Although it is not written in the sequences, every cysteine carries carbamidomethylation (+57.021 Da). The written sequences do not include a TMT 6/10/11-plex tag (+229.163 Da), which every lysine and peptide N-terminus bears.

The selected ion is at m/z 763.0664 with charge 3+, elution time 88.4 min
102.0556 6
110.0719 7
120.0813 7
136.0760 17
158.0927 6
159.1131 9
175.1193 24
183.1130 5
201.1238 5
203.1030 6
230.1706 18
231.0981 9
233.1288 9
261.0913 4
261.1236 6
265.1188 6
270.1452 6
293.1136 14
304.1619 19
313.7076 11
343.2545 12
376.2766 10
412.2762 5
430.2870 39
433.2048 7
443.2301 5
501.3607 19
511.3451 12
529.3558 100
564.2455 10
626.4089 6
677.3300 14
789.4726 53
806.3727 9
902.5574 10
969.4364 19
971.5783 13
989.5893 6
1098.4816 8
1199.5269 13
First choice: LSVPYLSVTEYEIMEER (prob. 0.99)
Formula: C100[13C]4H164N21[15N]O33S | Explained intensity: 90% | Cleavages seen: 16 of 16 | Measured neutral mass: 2286.177 Da
Explained peaks: immonium E at 102.0556, immonium Y at 136.0760, y1-NH3+ at 158.0927, y1+ at 175.1193, LS-H2O internal at 183.1130, LS internal at 201.1238, TE-CO internal at 203.1030, whole tag at 230.1706, TE internal at 231.0981, PY-CO internal at 233.1288, ME internal at 261.0913, PY internal at 261.1236, EY-CO internal at 265.1188, EY internal at 293.1136, y2+ at 304.1619, b1+ at 343.2545, b2-H2O+ at 412.2762, b2+ at 430.2870, y3+ at 433.2048, a3+ at 501.3607, b3-H2O+ at 511.3451, b3+ at 529.3558, y4+ at 564.2455, b4+ at 626.4089, y5+ at 677.3300, b5+ at 789.4726, y6+ at 806.3727, b6+ at 902.5574, y7+ at 969.4364, b7-H2O+ at 971.5783, b7+ at 989.5893, y8+ at 1098.4816, y9+ at 1199.5269

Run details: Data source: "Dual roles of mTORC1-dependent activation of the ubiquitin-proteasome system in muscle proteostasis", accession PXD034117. Species: Mus musculus. Recorded for this sample: material: skeletal muscle. Cleavage enzyme: trypsin. Instrument = Q Exactive HF.